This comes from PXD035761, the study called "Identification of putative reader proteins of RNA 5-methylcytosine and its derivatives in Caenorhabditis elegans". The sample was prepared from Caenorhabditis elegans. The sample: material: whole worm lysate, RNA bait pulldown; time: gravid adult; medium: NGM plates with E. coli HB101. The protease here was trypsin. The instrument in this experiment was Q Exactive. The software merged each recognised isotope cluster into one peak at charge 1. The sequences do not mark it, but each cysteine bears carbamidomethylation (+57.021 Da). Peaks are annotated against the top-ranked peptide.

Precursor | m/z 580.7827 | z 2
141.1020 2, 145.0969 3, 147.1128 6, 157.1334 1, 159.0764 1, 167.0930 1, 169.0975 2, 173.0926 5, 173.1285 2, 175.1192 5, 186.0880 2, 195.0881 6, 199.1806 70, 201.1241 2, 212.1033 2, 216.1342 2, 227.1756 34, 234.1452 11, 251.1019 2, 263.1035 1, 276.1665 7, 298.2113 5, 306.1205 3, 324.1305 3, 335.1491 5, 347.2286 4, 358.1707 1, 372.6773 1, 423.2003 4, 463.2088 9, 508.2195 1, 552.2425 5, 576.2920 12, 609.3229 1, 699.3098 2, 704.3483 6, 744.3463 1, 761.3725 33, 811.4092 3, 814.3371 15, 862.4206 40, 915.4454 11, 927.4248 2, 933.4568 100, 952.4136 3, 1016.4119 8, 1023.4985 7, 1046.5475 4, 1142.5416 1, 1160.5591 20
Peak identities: 1160.56 [parent] | 814.34 [b7] | 234.15 [y2] | 1023.50 [y9] | 147.11 [y1] | 195.09 [b2] | 552.24 [b5] | 347.23 [y3] | 423.20 [b4] | 324.13 [b3] | 306.12 [b3-H2O] | 216.13 [y2-H2O] | 927.42 [b8] | 699.31 [b6] | 609.32 [y5] | 167.09 [a2]
Sequence: HGEVEFDISK
Est. probability: 0.99
Formula: C51H77N13O18; Theoretical neutral mass: 1159.5510 Da; Precursor mass error: -0.1 ppm; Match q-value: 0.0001; Protein: Inositol hexakisphosphate and diphosphoinositol-pentakisphosphate kinase (F46F11.1, P91309); Position in protein: 724-733; Species: Caenorhabditis elegans; Order not shown by the fragments: none